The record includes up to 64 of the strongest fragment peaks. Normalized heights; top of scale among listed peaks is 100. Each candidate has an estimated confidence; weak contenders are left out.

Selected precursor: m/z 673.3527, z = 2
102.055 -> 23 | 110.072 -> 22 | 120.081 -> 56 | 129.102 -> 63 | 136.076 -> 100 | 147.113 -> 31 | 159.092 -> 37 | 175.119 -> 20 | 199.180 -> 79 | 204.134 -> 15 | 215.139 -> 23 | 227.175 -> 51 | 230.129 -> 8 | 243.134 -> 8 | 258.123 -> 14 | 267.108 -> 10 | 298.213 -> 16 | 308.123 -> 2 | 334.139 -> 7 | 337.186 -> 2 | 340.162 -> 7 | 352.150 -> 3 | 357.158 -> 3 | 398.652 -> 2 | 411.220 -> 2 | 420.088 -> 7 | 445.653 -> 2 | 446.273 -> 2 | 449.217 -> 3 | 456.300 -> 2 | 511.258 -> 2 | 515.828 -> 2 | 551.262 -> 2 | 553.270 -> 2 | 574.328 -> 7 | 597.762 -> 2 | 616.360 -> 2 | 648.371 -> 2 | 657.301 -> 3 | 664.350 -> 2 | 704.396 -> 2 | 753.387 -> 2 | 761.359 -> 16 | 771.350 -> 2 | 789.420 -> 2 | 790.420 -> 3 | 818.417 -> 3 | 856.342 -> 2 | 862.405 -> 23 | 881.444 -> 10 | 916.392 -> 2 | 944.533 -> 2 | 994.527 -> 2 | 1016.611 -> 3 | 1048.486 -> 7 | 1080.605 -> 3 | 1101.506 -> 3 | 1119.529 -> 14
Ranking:
1. LIAWTSPQNMGK | firm
Modifications: none | Explained intensity: 53% | Measured neutral mass: 1344.691 Da | Order taken from the database: S6-Q8, N9-M10
Labelled peaks:
a2 199.180
y1-H2O 129.102
b2 227.175
imm. W 159.092
y1 147.113
y8 862.405
y7 761.359
b3 298.213
y2 204.134
int. AW 258.123
y10 1119.529
int. AW-CO 230.129
y9 1048.486
int. PQN 340.162
y4 449.217
y6-NH3 657.301
y10-H2O 1101.506
prec-H2O^2 664.350
y10-H2O^2 551.262

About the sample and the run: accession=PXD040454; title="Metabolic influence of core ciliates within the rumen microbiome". Organism: Capra hircus. Conditions of this sample: material: rumen fluid. For digestion, trypsin was used. Data acquired on Q Exactive HF.